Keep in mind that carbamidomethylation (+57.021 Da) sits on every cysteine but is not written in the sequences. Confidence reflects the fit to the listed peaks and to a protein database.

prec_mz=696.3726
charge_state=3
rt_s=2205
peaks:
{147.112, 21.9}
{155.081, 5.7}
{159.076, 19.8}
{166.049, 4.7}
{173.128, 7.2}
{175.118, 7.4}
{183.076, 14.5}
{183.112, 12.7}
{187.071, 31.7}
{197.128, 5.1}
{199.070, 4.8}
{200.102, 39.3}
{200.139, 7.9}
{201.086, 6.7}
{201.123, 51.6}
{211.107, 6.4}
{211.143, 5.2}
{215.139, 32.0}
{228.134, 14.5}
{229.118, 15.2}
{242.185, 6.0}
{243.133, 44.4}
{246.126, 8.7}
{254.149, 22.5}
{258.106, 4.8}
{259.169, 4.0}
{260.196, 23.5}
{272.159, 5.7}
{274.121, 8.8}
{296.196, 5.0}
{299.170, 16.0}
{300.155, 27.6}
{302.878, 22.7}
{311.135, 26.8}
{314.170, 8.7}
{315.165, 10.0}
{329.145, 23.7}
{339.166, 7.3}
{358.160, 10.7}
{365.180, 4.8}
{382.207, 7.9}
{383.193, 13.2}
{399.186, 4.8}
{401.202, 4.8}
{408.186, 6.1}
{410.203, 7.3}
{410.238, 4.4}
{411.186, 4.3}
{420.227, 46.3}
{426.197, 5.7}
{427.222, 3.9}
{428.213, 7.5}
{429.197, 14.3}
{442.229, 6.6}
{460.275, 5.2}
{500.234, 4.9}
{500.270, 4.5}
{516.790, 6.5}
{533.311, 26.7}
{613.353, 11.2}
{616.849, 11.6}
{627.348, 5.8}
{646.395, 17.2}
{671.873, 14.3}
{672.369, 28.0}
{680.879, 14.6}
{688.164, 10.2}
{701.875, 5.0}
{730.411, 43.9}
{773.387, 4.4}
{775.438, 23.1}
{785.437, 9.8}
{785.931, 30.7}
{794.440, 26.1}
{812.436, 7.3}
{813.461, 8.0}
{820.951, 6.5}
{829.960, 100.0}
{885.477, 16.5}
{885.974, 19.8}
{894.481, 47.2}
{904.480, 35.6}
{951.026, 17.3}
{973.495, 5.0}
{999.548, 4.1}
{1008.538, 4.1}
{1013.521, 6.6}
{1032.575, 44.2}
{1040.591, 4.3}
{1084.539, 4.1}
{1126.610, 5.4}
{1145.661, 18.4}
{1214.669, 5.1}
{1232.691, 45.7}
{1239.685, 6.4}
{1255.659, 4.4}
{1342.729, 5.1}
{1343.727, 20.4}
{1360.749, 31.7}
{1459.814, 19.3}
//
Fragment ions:
147.11  y1 +K
260.20  y2 +L
420.23  y3 +C
533.31  y4 +L
646.40  y5 +L
775.44  y6 +E
904.48  y7 +E
1032.58  y8 +K
516.79  y8^2+
1145.66  y9 +L
1232.69  y10 +S
616.85  y10^2+
1360.75  y11 +Q
680.88  y11^2+
1459.81  y12 +V
730.41  y12^2+
794.44  y13^2+ +Q
829.96  y14^2+ +A
894.48  y15^2+ +E
951.03  y16^2+ +L
1008.54  y17^2+ +D
187.07  b2 +AD
300.16  b3 +L
429.20  b4 +E
500.23  b5 +A
242.19  y2-H2O
1342.73  y11-H2O
1343.73  y11-NH3
671.87  y11-H2O^2+
672.37  y11-NH3^2+
785.44  y13-H2O^2+
785.93  y13-NH3^2+
820.95  y14-H2O^2+
885.48  y15-H2O^2+
885.97  y15-NH3^2+
411.19  b4-H2O
159.08  a2
272.16  a3
401.20  a4
173.13  int(SL-CO)
183.08  int(EA-H2O)
183.11  int(SL-H2O)
200.10  int(AQ)
200.14  int(QV-CO)
201.09  int(EA)
201.12  int(SL)
215.14  int(LE-CO)
228.13  int(QV)
229.12  int(DL)
243.13  int(LE)
246.13  int(LC-CO)
274.12  int(LC)
299.17  int(AQV)
311.14  int(EAQ-H2O)
314.17  int(LEA)
315.17  int(VQS)
329.15  int(EAQ)
358.16  int(DLE)
428.21  int(EAQV)
442.23  int(LEAQ)
500.27  int(LKEE)
Rank 1: ADLEAQVQSLKEELLCLK
Confidence: confident, 99%
Also possible: none close
Molecular formula: C90H155N23O31S
Intensity explained: 83%
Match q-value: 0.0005
Precursor neutral mass: 2086.096 Da
Order not shown by the fragments: none

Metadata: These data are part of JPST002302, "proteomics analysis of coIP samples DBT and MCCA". The sample analysed here came from Mus musculus. Conditions of this sample: treatment: anti-MCCA antibody pull-down. For digestion, trypsin was used. Acquisition: HCD on Q Exactive.